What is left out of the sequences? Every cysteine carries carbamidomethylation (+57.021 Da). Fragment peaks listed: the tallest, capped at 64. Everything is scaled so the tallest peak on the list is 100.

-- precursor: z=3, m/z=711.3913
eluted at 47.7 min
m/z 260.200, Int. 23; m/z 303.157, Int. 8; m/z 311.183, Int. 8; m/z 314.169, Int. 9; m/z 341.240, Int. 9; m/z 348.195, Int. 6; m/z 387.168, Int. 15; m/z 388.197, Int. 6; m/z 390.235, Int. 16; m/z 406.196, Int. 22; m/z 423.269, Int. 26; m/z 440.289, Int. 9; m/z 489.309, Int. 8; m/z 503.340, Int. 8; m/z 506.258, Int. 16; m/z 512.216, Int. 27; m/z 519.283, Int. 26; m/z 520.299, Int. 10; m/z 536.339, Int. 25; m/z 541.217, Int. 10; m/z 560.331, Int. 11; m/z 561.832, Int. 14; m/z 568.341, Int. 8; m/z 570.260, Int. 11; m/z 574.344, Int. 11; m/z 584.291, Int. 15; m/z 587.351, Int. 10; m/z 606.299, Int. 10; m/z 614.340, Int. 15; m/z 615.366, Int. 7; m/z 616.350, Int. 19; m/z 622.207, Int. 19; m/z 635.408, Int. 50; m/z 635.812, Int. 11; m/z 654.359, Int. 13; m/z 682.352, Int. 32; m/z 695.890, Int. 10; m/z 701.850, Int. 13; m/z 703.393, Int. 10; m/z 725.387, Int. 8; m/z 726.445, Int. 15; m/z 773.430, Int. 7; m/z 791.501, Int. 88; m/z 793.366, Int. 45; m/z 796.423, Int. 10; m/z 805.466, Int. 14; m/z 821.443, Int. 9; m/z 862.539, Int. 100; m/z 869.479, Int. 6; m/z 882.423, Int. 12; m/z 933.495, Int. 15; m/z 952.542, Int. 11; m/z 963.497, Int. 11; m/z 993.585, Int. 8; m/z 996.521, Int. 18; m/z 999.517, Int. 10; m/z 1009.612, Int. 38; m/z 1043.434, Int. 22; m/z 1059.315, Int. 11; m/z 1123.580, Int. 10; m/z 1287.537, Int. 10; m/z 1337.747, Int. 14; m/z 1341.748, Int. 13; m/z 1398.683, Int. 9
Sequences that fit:
  YELLYLAEQFAGVVLYLK	firm
PTMs: none | Theoretical neutral mass: 2131.1605 Da | Precursor mass error: -4.0 ppm | Share of listed intensity explained: 42% | Backbone bonds with an ion: 11 of 17 | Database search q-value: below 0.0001 | Organism: Homo sapiens | Order taken from the database: Y1-L3, A7-Q9, L15-Y16, L17-K18
Annotation: y8 (862.539) | y7 (791.501) | y5 (635.408) | y9 (1009.612) | b5 (682.352) | b4 (519.283) | y4 (536.339) | y2 (260.200) | b3 (406.196) | y12 (1337.747) | b9 (1123.580) | LAE internal (314.169) | b12 (1398.683) | VLYL internal (489.309)

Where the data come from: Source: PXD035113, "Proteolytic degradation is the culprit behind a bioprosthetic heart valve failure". Sampled organism(s): Homo sapiens. Proteolysis: trypsin. Spectra from maXis.